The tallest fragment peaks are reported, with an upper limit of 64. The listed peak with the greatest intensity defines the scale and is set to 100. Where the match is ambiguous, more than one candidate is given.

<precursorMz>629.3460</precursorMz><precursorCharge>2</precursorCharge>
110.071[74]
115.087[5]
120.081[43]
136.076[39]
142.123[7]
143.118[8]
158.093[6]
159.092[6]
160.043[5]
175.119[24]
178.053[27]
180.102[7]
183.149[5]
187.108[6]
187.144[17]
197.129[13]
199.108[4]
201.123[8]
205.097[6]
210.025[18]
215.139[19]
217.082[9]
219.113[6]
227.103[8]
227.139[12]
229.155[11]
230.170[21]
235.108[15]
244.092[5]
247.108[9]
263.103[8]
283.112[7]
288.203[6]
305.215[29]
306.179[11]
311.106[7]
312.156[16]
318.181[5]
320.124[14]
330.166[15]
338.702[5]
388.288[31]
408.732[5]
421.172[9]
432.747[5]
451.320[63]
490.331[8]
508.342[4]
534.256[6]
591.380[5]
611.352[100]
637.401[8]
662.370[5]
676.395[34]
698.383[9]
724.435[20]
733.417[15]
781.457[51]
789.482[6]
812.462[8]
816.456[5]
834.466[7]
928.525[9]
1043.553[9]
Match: LTDFGLC[Carbamidomethyl]K[TMTpro]
How sure: 95%
Mods: carbamidomethylation on C7 and a TMTpro tag on K8 | Monoisotopic mass: 1256.6759 Da | Matched intensity: 44% | Backbone bonds with an ion: 6 of 7 | Measured neutral mass: 1256.677 Da
Annotation:
110.071[74] ?
115.087[5] ?
120.081[43] imm. F
136.076[39] ?
142.123[7] ?
143.118[8] ?
158.093[6] ?
159.092[6] ?
160.043[5] ?
175.119[24] ?
178.053[27] ?
180.102[7] ?
183.149[5] ?
187.108[6] ?
187.144[17] a2+
197.129[13] b2-H2O+
199.108[4] ?
201.123[8] ?
205.097[6] ?
210.025[18] ?
215.139[19] b2+
217.082[9] ?
219.113[6] ?
227.103[8] ?
227.139[12] ?
229.155[11] ?
230.170[21] ?
235.108[15] ?
244.092[5] ?
247.108[9] ?
263.103[8] ?
283.112[7] ?
288.203[6] ?
305.215[29] intact tag
306.179[11] ?
311.106[7] ?
312.156[16] b3-H2O+
318.181[5] internal-FGL
320.124[14] internal-DFG
330.166[15] b3+
338.702[5] ?
388.288[31] ?
408.732[5] ?
421.172[9] internal-TDFG
432.747[5] ?
451.320[63] y1+
490.331[8] ?
508.342[4] ?
534.256[6] b5+
591.380[5] ?
611.352[100] y2+
637.401[8] ?
662.370[5] ?
676.395[34] ?
698.383[9] ?
724.435[20] y3+
733.417[15] ?
781.457[51] y4+
789.482[6] ?
812.462[8] ?
816.456[5] ?
834.466[7] ?
928.525[9] y5+
1043.553[9] y6+

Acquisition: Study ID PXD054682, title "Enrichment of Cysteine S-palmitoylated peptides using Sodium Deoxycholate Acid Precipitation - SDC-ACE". Organisms in this study: Acyrthosiphon pisum and Mus musculus. Conditions of this sample: material: tissue membrane protein fraction (pooled TMT mix of six tissues); tmt channels: kidney, heart, brain, liver, brown adipose tissue, white adipose tissue (2 replicates each), tissue mixture; extract: SDC-ACE enriched de-palmitoylated peptides; method: TMTpro labelling, high pH RP fractionation, Orbitrap Exploris 480, HCD; fraction: high pH fraction 04. Cleavage enzyme: trypsin. Fragmentation mode: HCD.